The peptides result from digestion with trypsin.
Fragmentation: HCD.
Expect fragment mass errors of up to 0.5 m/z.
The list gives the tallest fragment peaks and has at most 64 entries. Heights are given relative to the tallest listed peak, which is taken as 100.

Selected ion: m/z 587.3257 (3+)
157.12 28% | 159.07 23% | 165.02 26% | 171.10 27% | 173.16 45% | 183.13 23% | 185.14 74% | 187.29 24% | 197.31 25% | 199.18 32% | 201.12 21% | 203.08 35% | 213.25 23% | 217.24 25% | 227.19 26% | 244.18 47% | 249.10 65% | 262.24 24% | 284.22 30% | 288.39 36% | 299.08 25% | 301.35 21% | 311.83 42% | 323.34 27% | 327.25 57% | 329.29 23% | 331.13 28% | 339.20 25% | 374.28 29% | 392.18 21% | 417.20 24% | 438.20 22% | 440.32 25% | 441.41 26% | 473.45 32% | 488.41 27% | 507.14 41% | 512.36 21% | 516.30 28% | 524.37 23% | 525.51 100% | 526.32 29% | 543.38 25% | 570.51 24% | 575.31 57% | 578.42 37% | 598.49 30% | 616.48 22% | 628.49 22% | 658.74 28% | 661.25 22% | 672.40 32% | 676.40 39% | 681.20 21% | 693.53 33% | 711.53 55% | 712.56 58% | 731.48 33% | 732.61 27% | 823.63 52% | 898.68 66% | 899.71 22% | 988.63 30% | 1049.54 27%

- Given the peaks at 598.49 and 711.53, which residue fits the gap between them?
  Observed 113.04, residue mass 113.08, matched to leucine or isoleucine (L/I).

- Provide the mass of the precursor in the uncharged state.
  Evaluating 3 × (m/z − 1.00728) gives 1758.955 Da.

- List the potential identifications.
  1. KVIVASIPEM[+15.9949]TSAELR	secure

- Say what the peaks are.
  288.39 y2, 417.20 y3, 488.41 y4, 575.31 y5, 676.40 y6, 823.63 y7, 1049.54 y9, 525.51 y9++, 661.25 y12++, 171.10 b3++, 440.32 b4, 598.49 b6, 711.53 b7, 672.40 b13++, 157.12 y1-H2O, 323.34 b3-H2O, 693.53 b7-H2O, 570.51 a6

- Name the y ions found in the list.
  y2, y3, y4, y5, y6, y7, y9 and y12.

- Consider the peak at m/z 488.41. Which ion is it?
  The signal at m/z 488.41 is annotated y4: the last 4 residues (AELR), charge 1+.

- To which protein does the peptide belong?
  NYN domain-containing protein (DR_1997, Q9RSX3), residues 194 to 209.